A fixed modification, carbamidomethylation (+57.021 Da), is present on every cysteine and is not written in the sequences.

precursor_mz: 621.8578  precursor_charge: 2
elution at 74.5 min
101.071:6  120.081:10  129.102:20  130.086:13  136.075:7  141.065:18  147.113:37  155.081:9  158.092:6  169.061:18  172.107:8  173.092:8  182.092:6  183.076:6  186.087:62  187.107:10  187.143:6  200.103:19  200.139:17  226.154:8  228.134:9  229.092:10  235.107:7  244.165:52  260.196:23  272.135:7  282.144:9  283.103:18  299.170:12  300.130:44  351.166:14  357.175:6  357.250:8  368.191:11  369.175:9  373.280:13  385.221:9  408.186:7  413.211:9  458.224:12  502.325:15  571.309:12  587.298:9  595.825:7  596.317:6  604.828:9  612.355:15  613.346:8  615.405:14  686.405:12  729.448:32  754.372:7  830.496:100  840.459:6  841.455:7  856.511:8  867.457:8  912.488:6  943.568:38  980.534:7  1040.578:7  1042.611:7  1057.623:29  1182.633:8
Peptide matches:
#1 ANNLTNIEILK | 0.99
Chemical formula: C54H95N15O18 | Monoisotopic mass: 1241.6980 Da | Explained intensity: 55% | Backbone bonds with an ion: 9 of 10 | Precursor neutral mass: 1241.701 Da | Order not shown by the fragments: A1-N2
Explained peaks: y1-H2O at 129.102 | y1-NH3 at 130.086 | y1 at 147.113 | a2 at 158.092 | b2-NH3 at 169.061 | b2 at 186.087 | internal-NL-CO at 200.139 | internal-NL at 228.134 | internal-NN at 229.092 | y2 at 260.196 | a3 at 272.135 | b3-NH3 at 283.103 | b3 at 300.130 | internal-NIE at 357.175 | y3 at 373.280 | a4 at 385.221 | b4 at 413.211 | internal-TNIE at 458.224 | y4 at 502.325 | parent-NH3 2+ at 613.346 | y5 at 615.405 | y6 at 729.448 | y7 at 830.496 | y9 at 1057.623

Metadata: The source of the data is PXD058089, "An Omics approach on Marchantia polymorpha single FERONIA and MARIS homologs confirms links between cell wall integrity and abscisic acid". The sample was sourced from Marchantia polymorpha. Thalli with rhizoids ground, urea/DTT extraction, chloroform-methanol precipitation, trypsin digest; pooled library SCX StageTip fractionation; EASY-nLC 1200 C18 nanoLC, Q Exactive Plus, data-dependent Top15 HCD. Recorded for this sample: run type: fraction series; material: thallus with rhizoids; pooled conditions: Tak-1, Tak-2, Mpfer-1, Mpmri-1; extract: strong cation exchange fractionation; fraction: SCX fraction 5. The digestion used trypsin. Instrument = Q Exactive Plus; fragmentation = HCD.